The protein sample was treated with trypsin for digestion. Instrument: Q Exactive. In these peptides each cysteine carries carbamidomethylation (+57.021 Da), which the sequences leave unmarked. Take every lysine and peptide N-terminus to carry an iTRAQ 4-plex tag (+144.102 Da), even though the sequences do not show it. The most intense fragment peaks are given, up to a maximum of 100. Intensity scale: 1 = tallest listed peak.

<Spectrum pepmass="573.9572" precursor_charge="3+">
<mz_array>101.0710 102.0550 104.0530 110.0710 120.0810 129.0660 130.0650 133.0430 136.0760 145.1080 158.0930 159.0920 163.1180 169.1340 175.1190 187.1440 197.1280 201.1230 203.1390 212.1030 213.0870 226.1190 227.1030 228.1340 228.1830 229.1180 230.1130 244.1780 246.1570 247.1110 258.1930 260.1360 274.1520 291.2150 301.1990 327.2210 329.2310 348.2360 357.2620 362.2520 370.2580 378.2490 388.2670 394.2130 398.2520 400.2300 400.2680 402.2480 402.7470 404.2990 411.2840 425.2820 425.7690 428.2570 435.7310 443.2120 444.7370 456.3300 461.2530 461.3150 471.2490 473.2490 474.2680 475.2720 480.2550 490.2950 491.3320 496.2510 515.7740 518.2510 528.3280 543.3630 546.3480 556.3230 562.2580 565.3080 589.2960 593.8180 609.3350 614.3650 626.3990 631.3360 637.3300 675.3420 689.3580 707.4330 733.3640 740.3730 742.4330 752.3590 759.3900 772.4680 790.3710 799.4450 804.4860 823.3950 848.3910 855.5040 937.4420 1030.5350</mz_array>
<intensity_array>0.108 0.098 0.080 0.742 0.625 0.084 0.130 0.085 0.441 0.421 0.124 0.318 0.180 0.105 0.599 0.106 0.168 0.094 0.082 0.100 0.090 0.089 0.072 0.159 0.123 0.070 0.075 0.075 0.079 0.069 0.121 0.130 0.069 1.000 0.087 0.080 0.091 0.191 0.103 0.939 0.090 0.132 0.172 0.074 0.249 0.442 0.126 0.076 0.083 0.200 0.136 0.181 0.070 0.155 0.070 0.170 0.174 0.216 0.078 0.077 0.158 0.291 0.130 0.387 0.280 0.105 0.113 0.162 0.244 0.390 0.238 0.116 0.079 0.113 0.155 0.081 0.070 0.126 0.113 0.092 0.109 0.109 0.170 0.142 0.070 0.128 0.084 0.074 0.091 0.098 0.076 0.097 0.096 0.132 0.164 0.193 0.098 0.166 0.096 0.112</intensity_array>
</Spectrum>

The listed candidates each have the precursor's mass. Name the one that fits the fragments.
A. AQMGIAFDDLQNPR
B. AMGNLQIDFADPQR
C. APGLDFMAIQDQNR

B

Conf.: very high, 99%
Peak assignments: 175.12 is y1, 400.23 is y3, 733.36 is y6, 848.39 is y7, 518.25 is b4, 631.34 is b5, 759.39 is b6, 158.09 is y1-NH3, 101.07 is Imm-Q, 104.05 is Imm-M, 120.08 is Imm-F, 145.11 is tag ion